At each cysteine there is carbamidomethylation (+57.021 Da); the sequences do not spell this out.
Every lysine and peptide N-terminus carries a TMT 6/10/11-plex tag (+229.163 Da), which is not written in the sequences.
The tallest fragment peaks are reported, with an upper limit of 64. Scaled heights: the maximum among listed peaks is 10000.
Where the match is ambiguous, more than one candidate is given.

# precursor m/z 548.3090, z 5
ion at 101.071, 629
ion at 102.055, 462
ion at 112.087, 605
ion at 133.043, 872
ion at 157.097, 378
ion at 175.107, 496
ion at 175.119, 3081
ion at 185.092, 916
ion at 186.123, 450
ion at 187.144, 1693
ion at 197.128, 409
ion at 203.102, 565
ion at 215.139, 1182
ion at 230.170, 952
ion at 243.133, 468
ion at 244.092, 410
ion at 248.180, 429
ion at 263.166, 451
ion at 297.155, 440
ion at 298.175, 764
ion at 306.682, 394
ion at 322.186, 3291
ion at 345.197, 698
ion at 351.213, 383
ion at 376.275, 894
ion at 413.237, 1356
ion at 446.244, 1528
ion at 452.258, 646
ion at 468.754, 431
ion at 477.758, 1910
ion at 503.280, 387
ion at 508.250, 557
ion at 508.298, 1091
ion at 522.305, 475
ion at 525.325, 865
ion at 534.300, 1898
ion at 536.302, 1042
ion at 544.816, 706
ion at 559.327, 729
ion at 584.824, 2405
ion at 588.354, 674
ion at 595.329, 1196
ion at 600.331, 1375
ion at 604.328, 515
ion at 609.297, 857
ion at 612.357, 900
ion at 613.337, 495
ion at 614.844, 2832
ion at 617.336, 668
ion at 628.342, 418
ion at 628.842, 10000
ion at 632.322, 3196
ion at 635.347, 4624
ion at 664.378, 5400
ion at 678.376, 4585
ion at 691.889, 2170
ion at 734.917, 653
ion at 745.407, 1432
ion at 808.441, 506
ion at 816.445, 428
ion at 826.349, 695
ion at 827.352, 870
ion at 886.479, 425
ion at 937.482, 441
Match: DTLTSRPAQGVITTLENVSPPRR
Confidence in the match: 0.99
Not ruled out: nothing close
Calculated mass: 2736.5085 Da | Share of listed intensity explained: 74% | Bonds covered: 17 of 22 | Protein match: Fibronectin (Fn1, P11276) | Protein positions: 1887-1909 | Order not shown by the fragments: T4-S5, P7-A8, N17-V18, P20-R22
Explained peaks: 175.119 -> y1+; 525.325 -> y4+; 263.166 -> y4++; 612.357 -> y5+; 306.682 -> y5++; 413.237 -> y7++; 477.758 -> y8++; 534.300 -> y9++; 584.824 -> y10++; 635.347 -> y11++; 691.889 -> y12++; 664.378 -> y18+++; 345.197 -> b1+; 446.244 -> b2+; 559.327 -> b3+; 452.258 -> b6++; 536.302 -> b8++; 600.331 -> b9++; 628.842 -> b10++; 678.376 -> b11++; 734.917 -> b12++; 508.298 -> y4-NH3+; 595.329 -> y5-NH3+; 808.441 -> y7-NH3+; 937.482 -> y8-NH3+; 468.754 -> y8-H2O++; 886.479 -> b6-NH3+; 157.097 -> GV internal; 175.107 -> TT-CO internal; 185.092 -> SP internal; 187.144 -> TL-CO internal; 197.128 -> TL-H2O internal; 203.102 -> TT internal; 215.139 -> TL internal; 243.133 -> LE internal; 244.092 -> EN internal; 297.155 -> PAQ internal; 351.213 -> PPR internal; 101.071 -> imm. Q; 102.055 -> imm. E; 112.087 -> imm. R-NH3; 230.170 -> whole tag

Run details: Organism(s): Mus musculus. Lysis in urea, Lys-C/trypsin digestion, TMT10plex labelling, pooled, basic pH reverse-phase fractionation into 18 fractions, nanoLC-MS/MS on Q Exactive Plus, data-dependent acquisition. The sample: material: primary lung fibroblasts; tmt channels: control, hypoosmotic, hyperosmotic, low temperature, high temperature (duplicates) mixed in one run. Cleaved with trypsin. Fragmentation mode: HCD.